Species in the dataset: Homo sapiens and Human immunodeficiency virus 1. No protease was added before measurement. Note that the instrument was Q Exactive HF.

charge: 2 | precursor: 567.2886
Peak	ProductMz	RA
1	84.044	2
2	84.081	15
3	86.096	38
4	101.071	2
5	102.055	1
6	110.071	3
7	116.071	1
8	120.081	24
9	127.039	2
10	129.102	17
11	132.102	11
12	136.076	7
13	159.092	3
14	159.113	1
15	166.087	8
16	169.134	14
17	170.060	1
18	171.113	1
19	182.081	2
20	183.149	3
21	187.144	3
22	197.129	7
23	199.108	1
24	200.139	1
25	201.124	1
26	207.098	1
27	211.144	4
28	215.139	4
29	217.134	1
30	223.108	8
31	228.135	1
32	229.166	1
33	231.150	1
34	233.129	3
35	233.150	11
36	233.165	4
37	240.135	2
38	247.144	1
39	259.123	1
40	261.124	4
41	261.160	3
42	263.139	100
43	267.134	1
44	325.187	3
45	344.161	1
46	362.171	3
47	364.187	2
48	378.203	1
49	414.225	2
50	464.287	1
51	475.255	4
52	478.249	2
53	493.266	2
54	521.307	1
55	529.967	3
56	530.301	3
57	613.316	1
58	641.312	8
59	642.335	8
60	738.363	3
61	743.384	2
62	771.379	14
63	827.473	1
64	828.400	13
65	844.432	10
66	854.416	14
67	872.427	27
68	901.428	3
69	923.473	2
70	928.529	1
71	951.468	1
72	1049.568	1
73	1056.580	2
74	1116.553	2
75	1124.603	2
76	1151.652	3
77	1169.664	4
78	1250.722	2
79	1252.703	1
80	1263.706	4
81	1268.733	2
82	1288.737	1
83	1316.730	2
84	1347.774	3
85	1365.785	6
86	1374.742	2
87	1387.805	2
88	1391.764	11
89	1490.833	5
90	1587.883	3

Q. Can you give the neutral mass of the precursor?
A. Neutral mass = 2 × (m/z − 1.00728) = 1132.563 Da.

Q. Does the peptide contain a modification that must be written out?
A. None to report.

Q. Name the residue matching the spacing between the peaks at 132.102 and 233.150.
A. Spacing 101.048 -> threonine (T), residue mass 101.048.

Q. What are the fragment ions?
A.
84.081: Imm-K-NH3
86.096: Imm-L/I
120.081: Imm-F
132.102: y1
136.076: Imm-Y
200.139: b2
215.139: y2-H2O
233.150: y2
344.161: internal-PYT-H2O
362.171: internal-PYT
378.203: y3-H2O
475.255: y4-H2O
478.249: b4
493.266: y4
613.316: a5
641.312: b5
738.363: b6
901.428: b7

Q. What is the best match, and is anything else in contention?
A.
  KAFMYPYTL (prob. 99%)

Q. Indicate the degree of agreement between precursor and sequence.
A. With a calculated m/z of 567.2886, the error comes to 0.0 ppm.

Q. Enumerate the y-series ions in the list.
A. y1, y2 and y4.